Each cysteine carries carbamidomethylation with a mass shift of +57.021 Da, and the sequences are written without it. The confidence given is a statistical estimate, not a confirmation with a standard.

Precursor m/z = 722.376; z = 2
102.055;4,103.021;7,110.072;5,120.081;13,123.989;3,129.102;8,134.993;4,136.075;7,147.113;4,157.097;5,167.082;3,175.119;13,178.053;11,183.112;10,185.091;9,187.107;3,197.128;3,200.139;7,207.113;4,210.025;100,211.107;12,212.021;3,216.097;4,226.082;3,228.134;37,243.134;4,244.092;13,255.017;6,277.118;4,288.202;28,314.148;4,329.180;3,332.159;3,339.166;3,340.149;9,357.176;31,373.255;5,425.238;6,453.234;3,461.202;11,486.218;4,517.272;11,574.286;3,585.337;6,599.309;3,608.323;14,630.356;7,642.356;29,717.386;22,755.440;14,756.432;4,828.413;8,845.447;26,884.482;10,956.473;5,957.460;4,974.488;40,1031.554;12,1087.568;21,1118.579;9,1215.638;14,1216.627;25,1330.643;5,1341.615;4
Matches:
- INELEQSINDLR, 99%
Modifications: none
Chemical formula: C60H102N18O23
Cleavages seen: 9 of 11
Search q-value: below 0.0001
Neutral mass: 1442.737 Da
Residues whose order the peaks leave open: I1-N2, N9-D10
Annotated peaks: 102.055 immonium E | 175.119 y1 | 200.139 a2 | 211.107 b2-17 | 216.097 internal QS | 226.082 internal NE-18 | 228.134 b2 | 243.134 internal EL | 244.092 internal NE | 288.202 y2 | 329.180 a3 | 339.166 b3-18 | 340.149 b3-17 | 357.176 b3 | 453.234 b4-17 | 486.218 internal NELE | 517.272 y4 | 630.356 y5 | 717.386 y6 | 828.413 y7-17 | 845.447 y7 | 956.473 y8-18 | 957.460 y8-17 | 974.488 y8 | 1087.568 y9

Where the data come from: The specimen is from Arabidopsis thaliana. Sample details: material: seedlings, GFP immunoprecipitate. Proteolysis was carried out with trypsin. Mass spectrometer: Q Exactive Plus.